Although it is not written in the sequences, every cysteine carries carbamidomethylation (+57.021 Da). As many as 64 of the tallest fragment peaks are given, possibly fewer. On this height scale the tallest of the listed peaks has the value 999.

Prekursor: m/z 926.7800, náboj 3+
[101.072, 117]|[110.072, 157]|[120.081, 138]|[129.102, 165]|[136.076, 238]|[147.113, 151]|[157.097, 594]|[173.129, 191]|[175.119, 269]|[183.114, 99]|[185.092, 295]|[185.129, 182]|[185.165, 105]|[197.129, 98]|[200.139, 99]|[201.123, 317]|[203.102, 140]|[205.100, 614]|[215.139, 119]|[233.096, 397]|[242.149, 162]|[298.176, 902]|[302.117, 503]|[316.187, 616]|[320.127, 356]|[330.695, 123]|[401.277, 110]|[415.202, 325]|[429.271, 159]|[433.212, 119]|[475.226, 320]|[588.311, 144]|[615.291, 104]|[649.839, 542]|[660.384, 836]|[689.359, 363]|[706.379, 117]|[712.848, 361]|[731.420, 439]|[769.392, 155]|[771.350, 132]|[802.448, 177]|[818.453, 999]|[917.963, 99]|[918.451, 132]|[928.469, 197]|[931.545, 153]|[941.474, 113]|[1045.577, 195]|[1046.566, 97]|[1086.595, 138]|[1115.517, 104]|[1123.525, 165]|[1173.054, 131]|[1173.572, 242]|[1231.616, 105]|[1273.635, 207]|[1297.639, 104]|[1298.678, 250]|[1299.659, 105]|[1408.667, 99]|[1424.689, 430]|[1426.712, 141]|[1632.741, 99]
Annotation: {"y1 +R": 175.119, "y5": 660.384, "y5 2+": 330.695, "y6 +A": 731.420, "y7 +S": 818.453, "y8 +L": 931.545, "y9 +N": 1045.577, "y17 2+": 941.474, "y20 2+ +SYN": 1123.525, "b2 +TM": 233.096, "b3 +S": 320.127, "b4 +I": 433.212, "b3-H2O": 302.117, "b4-H2O": 415.202, "a2": 205.100, "imm(Q)": 101.072, "imm(H)": 110.072, "imm(F)": 120.081, "imm(Y)": 136.076}
Sequence: TMSIVSYNHLGNNDGENLSAPLQFR as its M+1 isotope (0.70) / TMSIVSYN(deam)HLGNNDGENLSAPLQFR (0.05) / TMSIVSYNHLGNN(deam)DGENLSAPLQFR (0.05)

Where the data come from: Organism(s): Homo sapiens. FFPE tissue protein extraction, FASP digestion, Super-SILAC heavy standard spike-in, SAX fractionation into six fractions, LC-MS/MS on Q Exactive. Sample details: material: prostate tissue, formalin-fixed paraffin-embedded; method: Super-SILAC spike-in standard, SAX fractionation, Q Exactive; extract: whole cell protein extract, FASP digest. Digestion enzyme: trypsin. The experiment used HCD for fragmentation.